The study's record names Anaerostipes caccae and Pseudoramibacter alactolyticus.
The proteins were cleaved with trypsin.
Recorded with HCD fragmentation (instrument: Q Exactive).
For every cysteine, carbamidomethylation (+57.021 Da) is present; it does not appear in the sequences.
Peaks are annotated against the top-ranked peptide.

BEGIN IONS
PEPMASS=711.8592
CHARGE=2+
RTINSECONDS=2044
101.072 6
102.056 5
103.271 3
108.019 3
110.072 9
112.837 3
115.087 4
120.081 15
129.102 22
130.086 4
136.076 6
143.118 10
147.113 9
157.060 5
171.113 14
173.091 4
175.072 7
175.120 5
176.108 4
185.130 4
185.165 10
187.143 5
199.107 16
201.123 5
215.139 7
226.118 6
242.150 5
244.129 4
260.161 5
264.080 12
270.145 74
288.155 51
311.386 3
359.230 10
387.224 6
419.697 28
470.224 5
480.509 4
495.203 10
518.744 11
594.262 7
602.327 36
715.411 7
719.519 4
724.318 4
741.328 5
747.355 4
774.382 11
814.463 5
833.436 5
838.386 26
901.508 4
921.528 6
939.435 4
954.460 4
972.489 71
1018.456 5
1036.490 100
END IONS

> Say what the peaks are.
175.120 y1 +R | 594.262 y5 | 741.328 y6 +F | 838.386 y7 +P | 419.697 y7^2 | 939.435 y8 +T | 470.224 y8^2 | 1036.490 y9 +P | 518.744 y9^2 | 175.072 b2 +SS | 288.155 b3 +L | 387.224 b4 +V | 724.318 y6-17 | 972.489 y9-64 | 157.060 b2-18 | 270.145 b3-18 | 260.161 a3 | 359.230 a4 | 171.113 int PT-28 | 199.107 int PT | 201.123 int SL | 101.072 immonium Q | 120.081 immonium F

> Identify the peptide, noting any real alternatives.
1. SSLVPTPFSQM[Oxidation]GR 99%

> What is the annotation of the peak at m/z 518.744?
The identity of the m/z 518.744 peak is y9^2: the last 9 residues (PTPFSQMGR), charge 2+.

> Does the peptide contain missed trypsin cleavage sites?
None.